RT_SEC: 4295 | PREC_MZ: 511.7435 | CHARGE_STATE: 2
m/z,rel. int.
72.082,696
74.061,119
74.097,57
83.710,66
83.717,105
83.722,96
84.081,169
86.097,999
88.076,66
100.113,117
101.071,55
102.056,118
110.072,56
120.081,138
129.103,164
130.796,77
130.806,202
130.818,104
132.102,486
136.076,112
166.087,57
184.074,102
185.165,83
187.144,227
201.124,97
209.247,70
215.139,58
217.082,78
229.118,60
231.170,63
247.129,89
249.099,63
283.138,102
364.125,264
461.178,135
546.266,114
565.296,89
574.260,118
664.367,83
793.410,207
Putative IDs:
1. [Gln->pyro-Glu]-QHDPLTTDL (confidence 0.99)
Chemical formula: C44H67N11O17
Calculated mass: 1021.4716 Da
Mass error: +0.8 ppm
Backbone bonds with an ion: 6 of 8
From protein: CXXC-type zinc finger protein 1 (CXXC1, Q9P0U4)
Location: 642-650
Protein's organism: Homo sapiens
Residues the ladder does not order: Q1-H2
Assigned peaks:
86.097,immonium L/I
132.102,y1
364.125,b3
461.178,b4
74.061,immonium T
574.260,b5
546.266,a5
247.129,y2
249.099,b2
229.118,y2-H2O
110.072,immonium H
101.071,immonium Q

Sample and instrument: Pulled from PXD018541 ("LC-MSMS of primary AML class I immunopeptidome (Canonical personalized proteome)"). Sample from Homo sapiens. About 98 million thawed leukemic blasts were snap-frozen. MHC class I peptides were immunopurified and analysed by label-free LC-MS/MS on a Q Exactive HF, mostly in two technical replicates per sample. Sample conditions: material: leukemic blasts; clinical group: acute myeloid leukemia; extract: MHC class I peptides. No protease was added before measurement. MS/MS acquired on Q Exactive HF.